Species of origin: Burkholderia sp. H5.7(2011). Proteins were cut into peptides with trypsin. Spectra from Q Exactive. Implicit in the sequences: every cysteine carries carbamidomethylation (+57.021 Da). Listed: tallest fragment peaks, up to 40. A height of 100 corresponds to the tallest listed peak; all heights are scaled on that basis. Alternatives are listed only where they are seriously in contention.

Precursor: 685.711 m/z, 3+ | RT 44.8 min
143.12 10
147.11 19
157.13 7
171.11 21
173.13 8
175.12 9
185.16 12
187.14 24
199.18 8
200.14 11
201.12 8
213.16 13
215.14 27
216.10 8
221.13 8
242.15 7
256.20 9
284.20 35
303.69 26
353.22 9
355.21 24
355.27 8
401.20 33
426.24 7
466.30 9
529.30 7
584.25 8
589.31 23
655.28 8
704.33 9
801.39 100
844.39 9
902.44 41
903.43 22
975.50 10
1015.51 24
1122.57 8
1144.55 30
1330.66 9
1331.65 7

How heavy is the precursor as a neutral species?
2054.111 Da = 3 × (m/z − 1.00728).

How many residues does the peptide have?
The peptide is 19 residues long.

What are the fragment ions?
143.12  a2
147.11  y1
171.11  b2
185.16  internal-IV-CO
187.14  internal-TI-CO
200.14  y2-H2O
201.12  y2-NH3
213.16  internal-IV
215.14  internal-TI
216.10  internal-QS
242.15  internal-IQ
256.20  a3
284.20  b3
355.21  y3
401.20  y7++
426.24  y4
466.30  b5-H2O
584.25  internal-PDYAH
589.31  y5
655.28  internal-PDYAHA
704.33  y6
801.39  y7
902.44  y8
1015.51  y9
1144.55  y10
1330.66  y12

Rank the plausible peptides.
{"IGIVTIQSVELTPDYAHAK": 0.99}

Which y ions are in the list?
y1, y3, y4, y5, y6, y7, y8, y9, y10 and y12.

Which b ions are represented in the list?
b2 and b3.

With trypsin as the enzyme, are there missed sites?
The peptide contains none.

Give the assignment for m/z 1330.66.
The ion at m/z 1330.66 is y12, corresponding to the last 12 residues (SVELTPDYAHAK), charge 1+.